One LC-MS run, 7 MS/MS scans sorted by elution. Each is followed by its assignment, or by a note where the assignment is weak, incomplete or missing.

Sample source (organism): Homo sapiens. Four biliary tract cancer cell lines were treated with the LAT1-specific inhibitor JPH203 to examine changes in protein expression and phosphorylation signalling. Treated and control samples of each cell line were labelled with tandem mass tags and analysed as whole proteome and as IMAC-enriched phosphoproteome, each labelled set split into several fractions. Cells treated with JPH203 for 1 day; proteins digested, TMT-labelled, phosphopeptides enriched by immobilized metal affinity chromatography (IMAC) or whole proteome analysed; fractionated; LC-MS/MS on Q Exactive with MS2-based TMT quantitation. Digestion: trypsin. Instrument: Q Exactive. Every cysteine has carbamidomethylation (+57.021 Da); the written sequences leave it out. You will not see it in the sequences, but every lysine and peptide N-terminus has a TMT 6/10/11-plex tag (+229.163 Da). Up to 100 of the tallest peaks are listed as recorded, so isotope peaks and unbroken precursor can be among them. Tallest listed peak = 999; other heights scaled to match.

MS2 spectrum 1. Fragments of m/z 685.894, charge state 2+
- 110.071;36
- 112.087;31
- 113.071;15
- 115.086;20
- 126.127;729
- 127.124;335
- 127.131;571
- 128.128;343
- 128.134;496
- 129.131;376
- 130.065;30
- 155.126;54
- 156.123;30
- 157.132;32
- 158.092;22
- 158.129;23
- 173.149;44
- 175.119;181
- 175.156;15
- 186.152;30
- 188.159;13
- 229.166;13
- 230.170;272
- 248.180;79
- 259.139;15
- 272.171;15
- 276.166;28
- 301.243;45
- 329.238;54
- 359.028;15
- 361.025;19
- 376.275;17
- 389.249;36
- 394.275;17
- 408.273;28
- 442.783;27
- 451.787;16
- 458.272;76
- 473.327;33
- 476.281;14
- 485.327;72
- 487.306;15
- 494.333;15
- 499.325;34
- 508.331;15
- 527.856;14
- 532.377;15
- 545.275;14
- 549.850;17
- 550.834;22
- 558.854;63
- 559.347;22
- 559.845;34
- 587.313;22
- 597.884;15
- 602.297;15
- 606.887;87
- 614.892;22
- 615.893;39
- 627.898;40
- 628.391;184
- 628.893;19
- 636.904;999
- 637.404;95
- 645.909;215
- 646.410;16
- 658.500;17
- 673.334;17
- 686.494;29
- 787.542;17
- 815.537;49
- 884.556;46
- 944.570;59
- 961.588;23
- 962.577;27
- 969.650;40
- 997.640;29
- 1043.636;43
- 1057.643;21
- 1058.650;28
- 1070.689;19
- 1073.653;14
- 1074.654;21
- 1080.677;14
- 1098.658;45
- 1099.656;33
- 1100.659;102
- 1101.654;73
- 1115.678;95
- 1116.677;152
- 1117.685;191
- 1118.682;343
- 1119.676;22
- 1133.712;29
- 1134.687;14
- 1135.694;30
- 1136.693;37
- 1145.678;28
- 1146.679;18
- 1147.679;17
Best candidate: VKES[Phospho]ITR (prob. 99%)
Annotated peaks: immonium R-NH3 (112.09); reporter ion (126.13); reporter ion (127.12); reporter ion (127.13); reporter ion (128.13); reporter ion (128.13); reporter ion (129.13); y1-NH3 (158.09); y1 (175.12); cleaved tag (230.17); y2-NH3 (259.14); y2 (276.17); a1 (301.24); b1 (329.24); y3 (389.25); b4-H3PO4²⁺ (442.78); y4-H3PO4 (458.27); b5-H3PO4²⁺ (499.33); b6-H3PO4²⁺ (549.85); y5-H3PO4 (587.31); precursor-H3PO4²⁺ (636.90); precursor-H3PO4²⁺ M+1 (637.40); a2 (658.50); a3 (787.54); b3 (815.54); b4-H3PO4 (884.56); y6-H3PO4 (944.57); b5-H3PO4 (997.64)

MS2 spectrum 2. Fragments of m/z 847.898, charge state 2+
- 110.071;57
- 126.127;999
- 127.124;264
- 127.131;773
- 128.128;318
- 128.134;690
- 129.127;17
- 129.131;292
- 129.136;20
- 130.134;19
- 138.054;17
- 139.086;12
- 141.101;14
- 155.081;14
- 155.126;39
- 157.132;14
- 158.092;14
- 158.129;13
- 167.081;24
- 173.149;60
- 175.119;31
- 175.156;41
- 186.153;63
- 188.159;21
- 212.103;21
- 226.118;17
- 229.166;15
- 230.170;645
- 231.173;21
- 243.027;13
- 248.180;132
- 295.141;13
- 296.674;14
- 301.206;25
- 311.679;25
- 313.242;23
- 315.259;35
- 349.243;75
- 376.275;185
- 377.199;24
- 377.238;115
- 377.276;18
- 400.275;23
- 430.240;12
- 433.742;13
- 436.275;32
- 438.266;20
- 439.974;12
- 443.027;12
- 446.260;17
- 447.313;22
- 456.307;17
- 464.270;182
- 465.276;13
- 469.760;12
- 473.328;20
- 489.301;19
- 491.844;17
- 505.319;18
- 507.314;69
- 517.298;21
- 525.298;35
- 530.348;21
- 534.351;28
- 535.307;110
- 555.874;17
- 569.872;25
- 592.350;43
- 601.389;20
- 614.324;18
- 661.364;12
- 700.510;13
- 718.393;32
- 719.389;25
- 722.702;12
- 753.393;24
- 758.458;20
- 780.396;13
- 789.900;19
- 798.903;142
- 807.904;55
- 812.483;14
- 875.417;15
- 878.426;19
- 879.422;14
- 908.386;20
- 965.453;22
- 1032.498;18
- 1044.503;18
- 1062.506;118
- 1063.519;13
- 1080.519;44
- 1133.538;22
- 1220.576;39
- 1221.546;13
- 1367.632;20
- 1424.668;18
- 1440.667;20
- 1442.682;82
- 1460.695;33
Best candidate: FSAPSCGS[Phospho]SEK (prob. 95%)
Annotated peaks: reporter ion (126.13); reporter ion (127.12); reporter ion (127.13); reporter ion (128.13); reporter ion (128.13); reporter ion (129.13); reporter ion (129.13); reporter ion (129.14); reporter ion (130.13); cleaved tag (230.17); cleaved tag M+1 (231.17); a1 (349.24); y1 (376.28); b1 (377.24); y1 M+1 (377.28); a2 (436.28); b2-H2O (446.26); b2 (464.27); b2 M+1 (465.28); y2 (505.32); a3 (507.31); b3-H2O (517.30); b3 (535.31); y3 (592.35); y4-H3PO4 (661.36); y5-H3PO4 (718.39); y5-H3PO4 M+1 (719.39); precursor-H3PO4²⁺ (798.90); y6-H3PO4 (878.43); y6-H3PO4 M+1 (879.42); y7-H3PO4 (965.45); y8-H3PO4 (1062.51); y9-H3PO4 (1133.54); y10-H3PO4 (1220.58); b10-H3PO4 (1221.55)

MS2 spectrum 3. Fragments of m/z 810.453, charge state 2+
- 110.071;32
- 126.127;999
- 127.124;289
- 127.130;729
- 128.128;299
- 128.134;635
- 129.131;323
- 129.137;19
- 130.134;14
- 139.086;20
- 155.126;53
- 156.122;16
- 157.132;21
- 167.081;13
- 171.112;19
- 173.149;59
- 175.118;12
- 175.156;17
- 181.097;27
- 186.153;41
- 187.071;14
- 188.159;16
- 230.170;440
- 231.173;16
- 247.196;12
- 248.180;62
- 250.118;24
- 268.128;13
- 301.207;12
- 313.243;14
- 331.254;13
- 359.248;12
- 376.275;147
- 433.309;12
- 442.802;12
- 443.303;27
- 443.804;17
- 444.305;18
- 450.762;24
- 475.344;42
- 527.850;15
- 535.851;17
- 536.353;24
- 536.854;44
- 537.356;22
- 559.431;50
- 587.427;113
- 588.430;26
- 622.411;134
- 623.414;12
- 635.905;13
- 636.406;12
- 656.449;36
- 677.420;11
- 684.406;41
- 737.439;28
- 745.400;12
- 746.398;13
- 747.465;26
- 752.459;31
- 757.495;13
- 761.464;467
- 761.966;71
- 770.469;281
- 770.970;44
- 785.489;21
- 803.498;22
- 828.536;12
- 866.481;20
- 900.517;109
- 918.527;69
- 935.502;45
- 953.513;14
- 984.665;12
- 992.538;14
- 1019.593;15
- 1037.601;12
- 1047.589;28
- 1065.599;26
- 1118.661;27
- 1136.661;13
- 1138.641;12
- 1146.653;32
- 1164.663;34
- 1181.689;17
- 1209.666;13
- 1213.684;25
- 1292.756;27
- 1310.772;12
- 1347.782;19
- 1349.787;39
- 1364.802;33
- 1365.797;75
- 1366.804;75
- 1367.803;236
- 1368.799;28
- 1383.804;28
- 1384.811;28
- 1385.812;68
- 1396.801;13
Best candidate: KS[Phospho]EDFVK (prob. 99%)
Annotated peaks: reporter ion (126.13); reporter ion (127.12); reporter ion (127.13); reporter ion (128.13); reporter ion (128.13); reporter ion (129.13); reporter ion (129.14); reporter ion (130.13); cleaved tag (230.17); cleaved tag M+1 (231.17); y1-NH3 (359.25); y1 (376.28); b4-H3PO4²⁺ (450.76); y2 (475.34); a1 (559.43); b1 (587.43); b1 M+1 (588.43); y3 (622.41); y3 M+1 (623.41); b2-H3PO4 (656.45); y4 (737.44); precursor-H3PO4²⁺ (761.46); precursor-H3PO4²⁺ M+1 (761.97); b3-H3PO4 (785.49); y5 (866.48); b4-H3PO4 (900.52); y6-H3PO4 (935.50); b5-H3PO4 (1047.59); b6-H3PO4 (1146.65)

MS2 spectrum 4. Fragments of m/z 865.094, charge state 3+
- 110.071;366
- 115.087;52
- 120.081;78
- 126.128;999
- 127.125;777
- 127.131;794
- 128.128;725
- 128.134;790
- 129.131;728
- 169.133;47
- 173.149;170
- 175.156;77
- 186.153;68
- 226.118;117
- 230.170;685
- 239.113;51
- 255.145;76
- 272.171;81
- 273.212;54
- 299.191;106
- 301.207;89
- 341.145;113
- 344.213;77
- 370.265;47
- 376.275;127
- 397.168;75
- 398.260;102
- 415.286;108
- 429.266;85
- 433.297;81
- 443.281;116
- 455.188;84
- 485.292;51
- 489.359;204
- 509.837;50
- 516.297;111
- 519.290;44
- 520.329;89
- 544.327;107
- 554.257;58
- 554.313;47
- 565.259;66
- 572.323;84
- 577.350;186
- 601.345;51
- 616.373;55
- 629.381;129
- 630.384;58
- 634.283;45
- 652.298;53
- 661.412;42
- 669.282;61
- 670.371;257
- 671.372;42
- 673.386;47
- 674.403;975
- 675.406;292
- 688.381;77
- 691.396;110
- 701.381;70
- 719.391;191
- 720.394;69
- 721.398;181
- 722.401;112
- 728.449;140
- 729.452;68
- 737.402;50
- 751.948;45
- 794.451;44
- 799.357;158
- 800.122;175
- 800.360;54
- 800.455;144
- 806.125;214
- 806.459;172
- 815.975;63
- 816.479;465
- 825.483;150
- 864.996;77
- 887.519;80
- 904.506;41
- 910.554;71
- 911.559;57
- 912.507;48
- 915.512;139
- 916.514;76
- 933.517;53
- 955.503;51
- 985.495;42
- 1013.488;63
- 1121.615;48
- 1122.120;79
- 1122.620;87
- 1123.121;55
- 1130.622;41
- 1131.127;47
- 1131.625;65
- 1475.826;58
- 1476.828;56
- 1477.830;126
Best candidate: S[Phospho]VSSFPVPQDNVDTHPGSGK (prob. 98%)
Annotated peaks: immonium H (110.07); immonium F (120.08); reporter ion (126.13); reporter ion (127.13); reporter ion (127.13); reporter ion (128.13); reporter ion (128.13); reporter ion (129.13); cleaved tag (230.17); internal-PQD (341.15); y1 (376.28); b1 (397.17); b2-H3PO4 (398.26); y2-H2O (415.29); y2 (433.30); internal-PQDN (455.19); b3-H3PO4 (485.29); y3 (520.33); internal-PQDNV (554.26); b3-H2O (565.26); b4-H3PO4 (572.32); y4 (577.35); internal-PQDNVD (669.28); y5 (674.40); y5 M+1 (675.41); b5-H3PO4 (719.39); b5-H3PO4 M+1 (720.39); b5-H2O (799.36); b5-H2O M+1 (800.36); y7 (912.51); b7-H3PO4 (915.51); b7-H3PO4 M+1 (916.51); a7 (985.50); b7 (1013.49)

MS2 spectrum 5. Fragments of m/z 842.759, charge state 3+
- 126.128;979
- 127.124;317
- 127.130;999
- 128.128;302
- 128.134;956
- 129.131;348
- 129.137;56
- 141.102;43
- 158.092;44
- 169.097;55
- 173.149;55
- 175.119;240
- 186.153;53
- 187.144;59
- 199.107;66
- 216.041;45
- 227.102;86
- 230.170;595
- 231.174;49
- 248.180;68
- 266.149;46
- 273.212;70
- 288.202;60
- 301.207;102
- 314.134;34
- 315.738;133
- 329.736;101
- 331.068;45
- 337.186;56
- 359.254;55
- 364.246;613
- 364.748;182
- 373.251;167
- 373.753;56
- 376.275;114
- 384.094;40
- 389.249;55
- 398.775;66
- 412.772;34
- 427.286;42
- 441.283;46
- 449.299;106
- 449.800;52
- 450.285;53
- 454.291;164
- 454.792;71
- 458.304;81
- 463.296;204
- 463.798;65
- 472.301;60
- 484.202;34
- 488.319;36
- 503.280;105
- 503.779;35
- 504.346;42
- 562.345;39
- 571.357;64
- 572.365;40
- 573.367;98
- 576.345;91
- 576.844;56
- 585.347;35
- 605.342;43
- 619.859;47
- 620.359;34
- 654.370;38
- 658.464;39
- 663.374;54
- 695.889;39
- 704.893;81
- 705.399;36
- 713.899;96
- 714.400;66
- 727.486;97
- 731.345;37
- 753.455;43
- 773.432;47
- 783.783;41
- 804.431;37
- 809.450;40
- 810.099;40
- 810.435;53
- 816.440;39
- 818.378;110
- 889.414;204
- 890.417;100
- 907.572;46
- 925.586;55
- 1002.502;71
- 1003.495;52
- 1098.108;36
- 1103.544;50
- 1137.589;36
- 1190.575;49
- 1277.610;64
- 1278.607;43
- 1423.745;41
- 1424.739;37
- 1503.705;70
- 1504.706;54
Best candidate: AKS[Phospho]PTPESSTIASY[Phospho]VTLR (prob. 95%); AKSPT[Phospho]PESSTIASY[Phospho]VTLR (prob. 5%)
Same sequence; the site is what is uncertain.
Annotated peaks (first sequence): reporter ion (126.13); reporter ion (127.12); reporter ion (127.13); reporter ion (128.13); reporter ion (128.13); reporter ion (129.13); reporter ion (129.14); y1-NH3 (158.09); y1 (175.12); internal-PT (199.11); immonium Y(ph) (216.04); internal-PE (227.10); cleaved tag (230.17); cleaved tag M+1 (231.17); a1 (273.21); y2 (288.20); b1 (301.21); internal-PES (314.13); b2²⁺ (329.74); internal-SY[Phospho] (331.07); b3-H3PO4²⁺ (364.25); b3-H3PO4²⁺ M+1 (364.75); y3 (389.25); b4-H3PO4²⁺ (412.77); b5-H3PO4²⁺ (463.30); b5-H3PO4²⁺ M+1 (463.80); y4 (488.32); b5-H2O²⁺ (503.28); b5-H2O²⁺ M+1 (503.78); b7-H3PO4²⁺ (576.35); b7-H3PO4²⁺ M+1 (576.84); b8-H3PO4²⁺ (619.86); b8-H3PO4²⁺ M+1 (620.36); b2 (658.46); b9-H3PO4²⁺ (663.37); b10-H3PO4²⁺ (713.90); b10-H3PO4²⁺ M+1 (714.40); b3-H3PO4 (727.49); y5 (731.35); precursor-H3PO4³⁺ (810.10); precursor-H3PO4³⁺ M+1 (810.44); y6 (818.38); y7 (889.41); y7 M+1 (890.42); b5-H3PO4 (925.59); y8 (1002.50); y9 (1103.54); y10 (1190.58); y11 (1277.61); y11 M+1 (1278.61); y13 (1503.71); y13 M+1 (1504.71)

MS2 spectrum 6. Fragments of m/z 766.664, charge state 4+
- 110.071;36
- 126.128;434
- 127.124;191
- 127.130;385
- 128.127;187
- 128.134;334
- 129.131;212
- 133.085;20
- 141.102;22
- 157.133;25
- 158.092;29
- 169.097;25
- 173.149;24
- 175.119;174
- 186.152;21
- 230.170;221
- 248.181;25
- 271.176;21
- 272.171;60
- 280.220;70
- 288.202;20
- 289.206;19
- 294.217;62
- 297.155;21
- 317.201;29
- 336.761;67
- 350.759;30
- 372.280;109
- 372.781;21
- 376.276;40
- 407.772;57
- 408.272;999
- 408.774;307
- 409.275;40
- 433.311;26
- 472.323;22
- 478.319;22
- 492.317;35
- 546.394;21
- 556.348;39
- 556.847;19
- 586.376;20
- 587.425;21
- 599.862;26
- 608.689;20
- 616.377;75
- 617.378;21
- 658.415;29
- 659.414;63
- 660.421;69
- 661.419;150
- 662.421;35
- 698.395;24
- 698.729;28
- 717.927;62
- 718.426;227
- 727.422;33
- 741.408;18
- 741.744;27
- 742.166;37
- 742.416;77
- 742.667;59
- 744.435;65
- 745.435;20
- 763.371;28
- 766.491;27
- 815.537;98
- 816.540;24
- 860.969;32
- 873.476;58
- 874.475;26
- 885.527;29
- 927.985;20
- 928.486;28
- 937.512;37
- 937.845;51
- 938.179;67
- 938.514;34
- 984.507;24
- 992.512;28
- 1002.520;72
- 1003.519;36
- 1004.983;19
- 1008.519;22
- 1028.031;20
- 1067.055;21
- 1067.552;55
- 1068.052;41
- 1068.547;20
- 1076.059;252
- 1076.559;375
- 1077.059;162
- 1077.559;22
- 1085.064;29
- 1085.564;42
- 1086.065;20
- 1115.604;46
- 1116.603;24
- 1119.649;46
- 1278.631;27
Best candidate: KLDPAQSAS[Phospho]RENLLEEQGSIALR (prob. 85%); KLDPAQS[Phospho]ASRENLLEEQGSIALR (prob. 15%)
Same sequence; the site is what is uncertain.
Annotated peaks (first sequence): reporter ion (126.13); reporter ion (127.12); reporter ion (127.13); reporter ion (128.13); reporter ion (128.13); reporter ion (129.13); internal-PA-CO (141.10); y1-NH3 (158.09); internal-PA (169.10); y1 (175.12); cleaved tag (230.17); y2-NH3 (271.18); y2 (288.20); b1²⁺ (294.22); internal-PAQ (297.16); b2²⁺ (350.76); b3²⁺ (408.27); b3²⁺ M+1 (408.77); b3²⁺ M+2 (409.28); y4 (472.32); b5²⁺ (492.32); b6²⁺ (556.35); b6²⁺ M+1 (556.85); b1 (587.43); b7²⁺ (599.86); y6 (616.38); y6 M+1 (617.38); precursor-H3PO4⁴⁺ (742.17); precursor-H3PO4⁴⁺ M+1 (742.42); precursor-H3PO4⁴⁺ M+2 (742.67); y7 (744.44); y7 M+1 (745.44); b3 (815.54); b3 M+1 (816.54); y8 (873.48); y8 M+1 (874.48); y17-H3PO4²⁺ (927.99); y17-H3PO4²⁺ M+1 (928.49); y9-H2O (984.51); y9 (1002.52); y9 M+1 (1003.52); y20-H3PO4²⁺ (1076.06); y20-H3PO4²⁺ M+1 (1076.56); y20-H3PO4²⁺ M+2 (1077.06); y20-H3PO4²⁺ M+3 (1077.56); y10 (1115.60); y10 M+1 (1116.60)

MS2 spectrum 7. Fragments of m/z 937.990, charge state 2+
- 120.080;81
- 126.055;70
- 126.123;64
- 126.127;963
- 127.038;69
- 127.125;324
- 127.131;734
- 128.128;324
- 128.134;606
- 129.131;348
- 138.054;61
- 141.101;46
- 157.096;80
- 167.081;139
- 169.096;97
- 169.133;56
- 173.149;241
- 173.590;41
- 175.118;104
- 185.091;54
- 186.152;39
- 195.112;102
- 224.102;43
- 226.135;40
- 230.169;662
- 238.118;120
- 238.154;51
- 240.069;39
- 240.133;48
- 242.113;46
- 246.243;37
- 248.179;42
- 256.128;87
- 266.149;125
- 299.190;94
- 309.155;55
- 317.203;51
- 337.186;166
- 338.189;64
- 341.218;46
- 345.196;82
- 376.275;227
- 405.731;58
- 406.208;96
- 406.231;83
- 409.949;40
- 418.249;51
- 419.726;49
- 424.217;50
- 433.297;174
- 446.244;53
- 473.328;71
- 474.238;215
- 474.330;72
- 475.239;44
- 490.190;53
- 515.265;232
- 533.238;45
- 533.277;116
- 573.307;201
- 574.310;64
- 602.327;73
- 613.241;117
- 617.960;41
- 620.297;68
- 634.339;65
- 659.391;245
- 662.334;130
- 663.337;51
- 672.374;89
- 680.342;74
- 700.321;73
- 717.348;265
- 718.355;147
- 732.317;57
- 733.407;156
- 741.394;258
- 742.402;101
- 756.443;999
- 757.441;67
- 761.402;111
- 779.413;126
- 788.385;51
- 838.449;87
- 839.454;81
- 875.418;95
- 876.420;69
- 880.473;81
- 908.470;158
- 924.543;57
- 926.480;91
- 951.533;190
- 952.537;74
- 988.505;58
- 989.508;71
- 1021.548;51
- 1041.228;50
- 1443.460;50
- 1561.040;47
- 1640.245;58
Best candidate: ST[Phospho]DFVFIPPEGK (prob. 65%); S[Phospho]TDFVFIPPEGK (prob. 30%)
Same sequence; the site is what is uncertain.
Annotated peaks (first sequence): immonium F (120.08); reporter ion (126.12); reporter ion (126.13); reporter ion (127.13); reporter ion (127.13); reporter ion (128.13); reporter ion (128.13); reporter ion (129.13); cleaved tag (230.17); b1 (317.20); y1 (376.28); y2 (433.30); b3-H3PO4 (515.27); b3 (613.24); y4 (659.39); b4-H3PO4 (662.33); b4-H3PO4 M+1 (663.34); y5 (756.44); y5 M+1 (757.44); b5-H3PO4 (761.40); b6-H3PO4 (908.47); b7-H3PO4 (1021.55)